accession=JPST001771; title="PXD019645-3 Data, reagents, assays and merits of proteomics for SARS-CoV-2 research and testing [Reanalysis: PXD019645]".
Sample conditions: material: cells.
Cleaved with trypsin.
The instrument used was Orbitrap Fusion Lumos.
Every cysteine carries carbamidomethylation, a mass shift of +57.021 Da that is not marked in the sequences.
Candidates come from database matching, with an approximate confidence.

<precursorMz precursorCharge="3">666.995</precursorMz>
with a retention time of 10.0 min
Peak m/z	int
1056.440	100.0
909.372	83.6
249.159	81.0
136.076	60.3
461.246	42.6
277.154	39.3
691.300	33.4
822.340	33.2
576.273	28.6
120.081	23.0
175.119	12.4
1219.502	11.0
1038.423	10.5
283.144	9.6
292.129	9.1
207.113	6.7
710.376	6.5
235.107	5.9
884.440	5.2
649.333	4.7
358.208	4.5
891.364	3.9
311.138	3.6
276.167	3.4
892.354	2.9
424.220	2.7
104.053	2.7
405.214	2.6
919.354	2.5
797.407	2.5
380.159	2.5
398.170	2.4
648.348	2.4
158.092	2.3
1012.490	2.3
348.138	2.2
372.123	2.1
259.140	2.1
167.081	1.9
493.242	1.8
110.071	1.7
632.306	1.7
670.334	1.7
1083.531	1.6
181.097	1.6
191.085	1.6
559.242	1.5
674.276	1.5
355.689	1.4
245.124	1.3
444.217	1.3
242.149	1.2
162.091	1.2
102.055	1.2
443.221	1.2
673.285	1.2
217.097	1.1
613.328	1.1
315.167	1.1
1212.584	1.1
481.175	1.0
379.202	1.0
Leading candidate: QMELVSVEAQSSPGLHMR (confidence 0.90)
Modified residues: none
Chemical formula: C83H139N25O28S2
Calculated monoisotopic mass: 1997.9663 Da
Matched intensity: 7%
Measured neutral mass: 1997.963 Da
Fragment matches: [(175.12, "y(1)+"), (710.38, "y(6)+"), (884.44, "y(8)+"), (104.05, "imm M"), (797.41, "y(7)+"), (158.09, "y(1)-NH3+"), (1012.49, "y(9)+"), (372.12, "b(3)-NH3+"), (110.07, "imm H"), (670.33, "b(6)-H2O+"), (1083.53, "y(10)+"), (355.69, "y(6)++"), (102.06, "imm E"), (443.22, "y(3)+"), (613.33, "y(5)+"), (1212.58, "y(11)+")]